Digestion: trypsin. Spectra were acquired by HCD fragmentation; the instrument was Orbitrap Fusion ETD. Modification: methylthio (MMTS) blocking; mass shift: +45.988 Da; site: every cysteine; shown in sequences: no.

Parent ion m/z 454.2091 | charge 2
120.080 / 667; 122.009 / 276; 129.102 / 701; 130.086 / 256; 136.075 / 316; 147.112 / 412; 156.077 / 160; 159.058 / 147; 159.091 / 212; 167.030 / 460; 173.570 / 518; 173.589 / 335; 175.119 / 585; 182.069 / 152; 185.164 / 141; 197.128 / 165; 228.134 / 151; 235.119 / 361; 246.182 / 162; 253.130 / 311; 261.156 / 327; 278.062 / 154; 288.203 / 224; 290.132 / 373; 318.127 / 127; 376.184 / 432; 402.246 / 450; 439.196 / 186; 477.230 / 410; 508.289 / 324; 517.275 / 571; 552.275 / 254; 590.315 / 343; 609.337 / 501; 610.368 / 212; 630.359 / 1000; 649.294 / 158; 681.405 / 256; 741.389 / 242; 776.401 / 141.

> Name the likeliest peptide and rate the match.
CQLDNLR - secure, 99%

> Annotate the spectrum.
175.119	y1
288.203	y2
402.246	y3
517.275	y4
630.359	y5
278.062	b2
741.389	y6-NH3
122.009	a1

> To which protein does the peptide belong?
Receptor-type tyrosine-protein phosphatase C (Ptprc, P06800), residues 339 to 345 (not unique: other genes encoding it, 1).

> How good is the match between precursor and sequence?
-1.7 ppm, based on a calculated m/z of 454.2099.